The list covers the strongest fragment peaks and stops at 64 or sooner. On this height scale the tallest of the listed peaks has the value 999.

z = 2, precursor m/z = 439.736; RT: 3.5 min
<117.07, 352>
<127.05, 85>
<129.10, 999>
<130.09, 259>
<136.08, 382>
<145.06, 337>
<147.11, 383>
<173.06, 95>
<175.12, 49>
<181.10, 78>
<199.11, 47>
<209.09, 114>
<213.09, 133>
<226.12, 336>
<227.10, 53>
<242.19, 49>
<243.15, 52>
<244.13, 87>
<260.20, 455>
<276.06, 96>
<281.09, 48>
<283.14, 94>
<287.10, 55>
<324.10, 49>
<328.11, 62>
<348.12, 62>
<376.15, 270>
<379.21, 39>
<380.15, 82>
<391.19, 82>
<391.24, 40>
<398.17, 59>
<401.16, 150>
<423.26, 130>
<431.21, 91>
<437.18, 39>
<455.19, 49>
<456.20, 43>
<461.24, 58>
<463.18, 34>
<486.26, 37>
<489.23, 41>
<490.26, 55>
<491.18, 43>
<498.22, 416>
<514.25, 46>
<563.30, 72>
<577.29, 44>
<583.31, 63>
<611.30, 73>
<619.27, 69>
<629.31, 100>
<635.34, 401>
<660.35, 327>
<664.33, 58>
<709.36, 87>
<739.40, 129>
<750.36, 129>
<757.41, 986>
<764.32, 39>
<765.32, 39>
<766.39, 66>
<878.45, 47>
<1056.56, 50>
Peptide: KDPDYLK - 0.99
Modified residues: none
Monoisotopic mass: 877.4545 Da
Intensity explained: 45%
Bonds covered: 5 of 6
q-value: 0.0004
Precursor neutral mass: 877.457 Da
Interpreted peaks: 129.10 -> y1-H2O, 260.20 -> y2, 635.34 -> y5, 147.11 -> y1, 136.08 -> immonium Y, 226.12 -> b2-H2O, 376.15 -> internal-PDY, 130.09 -> y1-NH3, 423.26 -> y3, 750.36 -> y6, 244.13 -> b2, 619.27 -> b5, 328.11 -> internal-DPD, 227.10 -> b2-NH3, 242.19 -> y2-H2O, 878.45 -> parent, 456.20 -> b4, 491.18 -> internal-DPDY, 489.23 -> internal-PDYL

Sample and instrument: The enzyme used for digestion was trypsin. Data were collected on Orbitrap Fusion Lumos.